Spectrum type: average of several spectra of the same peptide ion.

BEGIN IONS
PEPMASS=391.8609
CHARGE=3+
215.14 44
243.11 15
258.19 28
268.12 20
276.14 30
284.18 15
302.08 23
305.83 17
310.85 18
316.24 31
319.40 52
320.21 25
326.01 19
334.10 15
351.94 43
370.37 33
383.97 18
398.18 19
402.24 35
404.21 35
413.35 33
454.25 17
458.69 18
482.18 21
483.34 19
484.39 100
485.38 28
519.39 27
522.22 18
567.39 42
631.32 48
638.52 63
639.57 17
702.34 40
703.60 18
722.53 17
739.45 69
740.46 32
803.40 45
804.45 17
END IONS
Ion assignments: 258.19: b3 or y2-H2O, 276.14: y2, 316.24: y5 2+, 351.94: y6 2+, 402.24: y7 2+, 413.35: y3, 454.25: b5-H2O, 458.69: y8 2+, 484.39: y4, 485.38: y4 iso1, 631.32: y5, 702.34: y6, 803.40: y7, 804.45: y7 iso1
Suggested sequence: AGEITAM[Oxidation]AHTR (high, 99%)
Modified residues: oxidation on M7
Theoretical neutral mass: 1172.5608 Da
Share of listed intensity explained: 42%
Bonds covered: 7 of 10
Organism: Escherichia coli
Order taken from the database: A1-E3, T10-R11

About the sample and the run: Organism: Escherichia coli. Fragmentation type: HCD. MS2 resolution: low (0.5 m/z tolerance).